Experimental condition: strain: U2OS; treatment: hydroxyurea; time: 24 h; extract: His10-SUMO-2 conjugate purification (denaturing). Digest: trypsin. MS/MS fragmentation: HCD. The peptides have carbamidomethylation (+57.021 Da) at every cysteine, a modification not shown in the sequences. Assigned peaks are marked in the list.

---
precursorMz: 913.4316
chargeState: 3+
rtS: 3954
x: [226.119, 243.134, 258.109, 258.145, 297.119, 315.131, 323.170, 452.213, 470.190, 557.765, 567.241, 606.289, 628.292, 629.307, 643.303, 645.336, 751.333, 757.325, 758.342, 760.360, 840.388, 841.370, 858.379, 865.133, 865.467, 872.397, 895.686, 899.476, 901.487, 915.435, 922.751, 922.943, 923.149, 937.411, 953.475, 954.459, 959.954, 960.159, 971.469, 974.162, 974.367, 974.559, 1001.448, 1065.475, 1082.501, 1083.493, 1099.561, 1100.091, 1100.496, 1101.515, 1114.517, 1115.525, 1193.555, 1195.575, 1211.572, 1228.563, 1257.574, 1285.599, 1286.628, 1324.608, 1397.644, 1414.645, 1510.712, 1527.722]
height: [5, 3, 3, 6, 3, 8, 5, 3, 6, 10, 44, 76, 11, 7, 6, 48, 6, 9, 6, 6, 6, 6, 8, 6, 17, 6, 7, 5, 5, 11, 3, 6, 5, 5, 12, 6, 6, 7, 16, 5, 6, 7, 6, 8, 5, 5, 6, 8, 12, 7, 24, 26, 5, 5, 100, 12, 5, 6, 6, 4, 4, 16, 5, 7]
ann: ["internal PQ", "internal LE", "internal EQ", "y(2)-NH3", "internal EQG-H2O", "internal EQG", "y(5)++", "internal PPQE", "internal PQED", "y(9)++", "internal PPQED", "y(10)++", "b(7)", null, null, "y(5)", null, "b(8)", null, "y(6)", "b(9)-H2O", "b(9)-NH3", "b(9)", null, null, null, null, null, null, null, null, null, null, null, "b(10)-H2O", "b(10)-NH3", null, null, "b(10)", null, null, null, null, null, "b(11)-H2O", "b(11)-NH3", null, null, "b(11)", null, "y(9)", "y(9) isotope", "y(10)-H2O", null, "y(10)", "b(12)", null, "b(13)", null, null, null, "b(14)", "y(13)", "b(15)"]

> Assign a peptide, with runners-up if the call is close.
VGAN(+0.98)GEVETLEQGELPPQEDPSWQK (99%)

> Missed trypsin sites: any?
No missed sites.

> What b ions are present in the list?
b7, b8, b9, b10, b11, b12, b13, b14 and b15.

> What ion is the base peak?
mz=1211.572; ion=y(10); description=the last 10 residues (PPQEDPSWQK), charge 1+